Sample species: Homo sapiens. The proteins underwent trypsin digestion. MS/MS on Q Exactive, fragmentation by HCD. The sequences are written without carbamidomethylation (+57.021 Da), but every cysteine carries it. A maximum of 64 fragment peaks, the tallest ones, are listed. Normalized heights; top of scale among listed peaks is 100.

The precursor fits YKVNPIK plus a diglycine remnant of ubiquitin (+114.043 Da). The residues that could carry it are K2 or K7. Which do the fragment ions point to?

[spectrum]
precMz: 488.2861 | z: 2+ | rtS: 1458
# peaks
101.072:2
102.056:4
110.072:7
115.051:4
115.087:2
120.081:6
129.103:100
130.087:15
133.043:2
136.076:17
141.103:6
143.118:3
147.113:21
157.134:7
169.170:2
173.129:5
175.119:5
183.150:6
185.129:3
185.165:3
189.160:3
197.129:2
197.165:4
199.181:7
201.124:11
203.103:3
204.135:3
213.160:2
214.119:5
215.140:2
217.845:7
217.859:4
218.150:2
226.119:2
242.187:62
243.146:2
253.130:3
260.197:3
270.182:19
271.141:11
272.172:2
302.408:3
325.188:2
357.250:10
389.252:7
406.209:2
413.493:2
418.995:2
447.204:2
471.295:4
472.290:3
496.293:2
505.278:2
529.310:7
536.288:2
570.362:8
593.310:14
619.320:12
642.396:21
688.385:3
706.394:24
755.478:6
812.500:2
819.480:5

The position is K2, as in YK[GG]VNPIK. y1 at 147.113, y3 at 357.250 and b4 at 619.320 can be matched with the modification on K2, but not with it on K7.

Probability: 0.99
Matched peaks:
* 129.10 = y1-H2O
* 130.09 = y1-NH3
* 136.08 = imm Y
* 147.11 = y1
* 242.19 = y2-H2O
* 260.20 = y2
* 357.25 = y3
* 406.21 = b2
* 471.30 = y4
* 505.28 = b3
* 570.36 = y5
* 619.32 = b4
* 812.50 = y6